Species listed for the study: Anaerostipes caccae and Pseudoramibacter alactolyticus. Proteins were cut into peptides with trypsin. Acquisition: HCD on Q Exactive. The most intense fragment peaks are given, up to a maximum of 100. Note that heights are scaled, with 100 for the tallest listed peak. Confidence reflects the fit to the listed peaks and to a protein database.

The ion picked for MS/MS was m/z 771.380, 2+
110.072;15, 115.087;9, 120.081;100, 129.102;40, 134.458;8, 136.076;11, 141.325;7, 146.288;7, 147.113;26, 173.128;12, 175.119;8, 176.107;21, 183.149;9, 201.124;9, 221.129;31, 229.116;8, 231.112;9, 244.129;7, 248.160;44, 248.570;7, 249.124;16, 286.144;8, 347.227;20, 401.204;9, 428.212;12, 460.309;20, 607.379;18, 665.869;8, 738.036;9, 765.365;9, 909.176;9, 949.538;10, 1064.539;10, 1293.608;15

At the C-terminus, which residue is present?
It is lysine (K).

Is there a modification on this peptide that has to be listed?
None.

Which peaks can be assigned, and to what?
120.081 is immonium F, 248.160 is y2, 129.102 is y1-H2O, 221.129 is a2, 147.113 is y1, 347.227 is y3, 460.309 is y4, 607.379 is y5, 249.124 is b2, 1293.608 is y11, 173.128 is internal VT-CO, 949.538 is y8, 231.112 is b2-H2O, 201.124 is internal VT

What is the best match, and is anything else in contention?
FTDNDQDVFLVTK, almost certain